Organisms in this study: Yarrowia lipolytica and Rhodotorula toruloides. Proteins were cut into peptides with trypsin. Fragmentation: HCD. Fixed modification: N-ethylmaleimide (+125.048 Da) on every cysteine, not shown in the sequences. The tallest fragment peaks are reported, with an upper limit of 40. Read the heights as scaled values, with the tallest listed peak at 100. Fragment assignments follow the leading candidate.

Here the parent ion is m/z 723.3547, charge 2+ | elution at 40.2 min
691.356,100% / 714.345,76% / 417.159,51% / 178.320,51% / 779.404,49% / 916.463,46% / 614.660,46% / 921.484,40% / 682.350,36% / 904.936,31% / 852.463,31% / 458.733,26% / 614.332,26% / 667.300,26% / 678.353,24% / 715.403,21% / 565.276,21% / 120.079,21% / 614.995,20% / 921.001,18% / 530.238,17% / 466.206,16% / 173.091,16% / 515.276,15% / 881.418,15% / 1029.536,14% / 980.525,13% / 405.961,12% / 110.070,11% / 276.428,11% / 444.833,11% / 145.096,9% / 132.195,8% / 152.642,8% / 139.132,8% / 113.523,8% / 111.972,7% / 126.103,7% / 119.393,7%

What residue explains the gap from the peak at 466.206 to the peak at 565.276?
The difference is 99.070, which corresponds to valine (V), residue mass 99.068.

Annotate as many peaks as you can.
466.206 [y4] | 565.276 [y5] | 678.353 [y6] | 779.404 [y7] | 916.463 [y8] | 458.733 [y8^2] | 1029.536 [y9] | 515.276 [y9^2] | 173.091 [b2] | 417.159 [b4] | 530.238 [b5] | 667.300 [b6] | 881.418 [b8] | 715.403 [y7-64] | 852.463 [y8-64] | 145.096 [a2] | 691.356 [prec-64^2] | 714.345 [prec-18^2] | 110.070 [imm H]

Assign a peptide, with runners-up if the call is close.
{"TAEDIHTLVGM(ox)SR": 0.99}